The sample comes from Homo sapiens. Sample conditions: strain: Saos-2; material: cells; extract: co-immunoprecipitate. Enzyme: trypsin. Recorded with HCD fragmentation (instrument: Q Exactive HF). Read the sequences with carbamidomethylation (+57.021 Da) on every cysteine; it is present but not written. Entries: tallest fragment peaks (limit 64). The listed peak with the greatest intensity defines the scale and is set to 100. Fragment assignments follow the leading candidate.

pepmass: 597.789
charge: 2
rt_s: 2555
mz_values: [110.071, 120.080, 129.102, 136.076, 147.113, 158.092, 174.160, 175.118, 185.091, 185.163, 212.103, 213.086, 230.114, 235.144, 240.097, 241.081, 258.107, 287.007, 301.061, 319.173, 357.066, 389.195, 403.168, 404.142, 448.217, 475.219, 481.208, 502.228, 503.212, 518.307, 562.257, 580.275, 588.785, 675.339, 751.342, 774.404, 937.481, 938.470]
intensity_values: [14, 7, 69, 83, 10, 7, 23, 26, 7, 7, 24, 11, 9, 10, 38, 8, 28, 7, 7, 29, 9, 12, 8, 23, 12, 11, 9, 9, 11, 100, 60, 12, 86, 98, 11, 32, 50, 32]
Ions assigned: y1 (175.118); y3 (319.173); y4 (448.217); y5 (562.257); y6 (675.339); y7 (774.404); y8 (937.481); b2 (258.107); y1-NH3 (158.092); b2-H2O (240.097); b2-NH3 (241.081); b3-H2O (403.168); b3-NH3 (404.142); b4-H2O (502.228); b4-NH3 (503.212); a2 (230.114); p-H2O 2+ (588.785); immonium Y (136.076)
Interpretation: QEYVLNESGR
P(correct): 0.99
Modified residues: none | Calculated monoisotopic mass: 1193.5677 Da | Intensity explained: 61% | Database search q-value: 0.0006 | Neutral mass: 1193.563 Da | Order taken from the database: Q1-E2, S8-G9